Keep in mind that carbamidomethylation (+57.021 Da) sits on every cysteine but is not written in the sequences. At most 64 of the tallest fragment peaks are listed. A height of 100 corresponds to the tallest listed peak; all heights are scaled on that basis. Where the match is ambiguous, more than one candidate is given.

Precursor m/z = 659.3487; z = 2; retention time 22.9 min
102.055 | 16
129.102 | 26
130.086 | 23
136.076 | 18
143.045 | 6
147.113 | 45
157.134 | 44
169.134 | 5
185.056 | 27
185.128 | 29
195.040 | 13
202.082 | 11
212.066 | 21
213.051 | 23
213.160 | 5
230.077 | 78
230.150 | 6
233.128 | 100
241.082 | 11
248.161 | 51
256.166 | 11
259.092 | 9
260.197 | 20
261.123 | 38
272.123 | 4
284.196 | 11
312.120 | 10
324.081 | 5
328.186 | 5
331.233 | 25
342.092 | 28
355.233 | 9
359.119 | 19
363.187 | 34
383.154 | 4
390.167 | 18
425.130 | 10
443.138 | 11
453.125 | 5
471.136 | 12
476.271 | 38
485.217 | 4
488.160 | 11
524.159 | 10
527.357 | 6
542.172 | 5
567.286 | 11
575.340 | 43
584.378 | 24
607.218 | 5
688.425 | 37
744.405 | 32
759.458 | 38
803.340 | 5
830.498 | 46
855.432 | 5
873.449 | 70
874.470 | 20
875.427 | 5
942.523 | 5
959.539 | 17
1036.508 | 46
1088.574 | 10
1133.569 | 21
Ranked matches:
  LAPYECGPVALK 0.99
Modifications: only the fixed ones | Formula: C60H96N14O17S | Monoisotopic mass: 1316.6799 Da | Precursor error: +2.3 ppm | Matched intensity: 36% | Bond coverage: 9 of 11
Annotated peaks:
102.055 | 16 imm. E
129.102 | 26 y1-18
130.086 | 23 y1-17
136.076 | 18 imm. Y
143.045 | 6 none
147.113 | 45 y1
157.134 | 44 a2
169.134 | 5 none
185.056 | 27 none
185.128 | 29 b2
195.040 | 13 none
202.082 | 11 none
212.066 | 21 none
213.051 | 23 none
213.160 | 5 none
230.077 | 78 none
230.150 | 6 none
233.128 | 100 none
241.082 | 11 none
248.161 | 51 none
256.166 | 11 none
259.092 | 9 none
260.197 | 20 y2
261.123 | 38 none
272.123 | 4 none
284.196 | 11 int(VAL)
312.120 | 10 none
324.081 | 5 none
328.186 | 5 none
331.233 | 25 y3
342.092 | 28 none
355.233 | 9 none
359.119 | 19 none
363.187 | 34 none
383.154 | 4 none
390.167 | 18 int(PYE)
425.130 | 10 none
443.138 | 11 none
453.125 | 5 none
471.136 | 12 none
476.271 | 38 none
485.217 | 4 none
488.160 | 11 none
524.159 | 10 none
527.357 | 6 y5
542.172 | 5 none
567.286 | 11 y10^2
575.340 | 43 none
584.378 | 24 y6
607.218 | 5 int(PYECG)
688.425 | 37 none
744.405 | 32 y7
759.458 | 38 none
803.340 | 5 none
830.498 | 46 none
855.432 | 5 y8-18
873.449 | 70 y8
874.470 | 20 none
875.427 | 5 none
942.523 | 5 none
959.539 | 17 none
1036.508 | 46 y9
1088.574 | 10 none
1133.569 | 21 y10
Likely interfering peptide: DNEEAALVLDTK/2 at m/z 659.33, with b2 230.08; y2 248.16; b3 359.12; y3 363.19; y4 476.27; b4 488.16; y5 575.34; y6 688.43; y7 759.46; y8 830.50; y9 959.54

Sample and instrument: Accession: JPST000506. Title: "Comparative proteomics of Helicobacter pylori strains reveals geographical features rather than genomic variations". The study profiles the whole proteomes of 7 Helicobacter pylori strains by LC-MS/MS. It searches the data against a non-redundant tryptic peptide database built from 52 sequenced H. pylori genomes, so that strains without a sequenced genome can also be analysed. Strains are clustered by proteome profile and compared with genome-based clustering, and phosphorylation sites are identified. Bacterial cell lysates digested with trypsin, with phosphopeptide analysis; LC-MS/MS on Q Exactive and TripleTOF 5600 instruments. Protein digestion was performed with trypsin.